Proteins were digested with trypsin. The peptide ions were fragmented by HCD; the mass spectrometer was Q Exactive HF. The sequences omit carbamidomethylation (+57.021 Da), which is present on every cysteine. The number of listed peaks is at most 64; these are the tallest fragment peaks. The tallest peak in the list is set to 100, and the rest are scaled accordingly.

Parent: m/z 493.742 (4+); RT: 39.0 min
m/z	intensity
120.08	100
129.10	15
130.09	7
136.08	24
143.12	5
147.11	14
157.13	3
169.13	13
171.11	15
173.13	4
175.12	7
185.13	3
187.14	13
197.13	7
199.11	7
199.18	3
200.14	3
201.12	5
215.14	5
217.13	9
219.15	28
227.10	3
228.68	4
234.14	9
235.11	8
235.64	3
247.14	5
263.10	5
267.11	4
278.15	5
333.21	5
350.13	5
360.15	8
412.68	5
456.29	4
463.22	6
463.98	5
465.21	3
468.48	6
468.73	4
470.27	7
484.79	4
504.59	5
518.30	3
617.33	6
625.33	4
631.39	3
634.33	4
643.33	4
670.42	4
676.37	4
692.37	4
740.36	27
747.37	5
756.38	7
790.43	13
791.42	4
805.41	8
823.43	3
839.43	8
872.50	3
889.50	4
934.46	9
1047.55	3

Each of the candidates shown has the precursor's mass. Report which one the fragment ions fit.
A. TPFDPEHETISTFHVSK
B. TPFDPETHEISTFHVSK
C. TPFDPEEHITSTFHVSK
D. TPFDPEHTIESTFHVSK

Option D, TPFDPEHTIESTFHVSK.

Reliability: firm, 99%
Peak identities: 120.08 immonium F, 129.10 y1-H2O+, 130.09 y1-NH3+, 147.11 y1+, 171.11 a2+, 187.14 internal TI-CO, 197.13 internal TI-H2O, 199.11 b2+, 215.14 internal TI, 227.10 internal PE, 234.14 y2+, 235.11 internal FD-CO, 235.64 y4++, 263.10 internal FD, 333.21 y3+, 360.15 internal PFD, 412.68 b7++, 465.21 internal PEHT, 468.48 y16++++, 468.73 y16++++ isotope, 470.27 y4+, 504.59 y13+++, 634.33 y11-H2O++, 643.33 y11++, 747.37 y13-H2O++, 756.38 y13++, 805.41 y7+, 934.46 y8+, 1047.55 y9+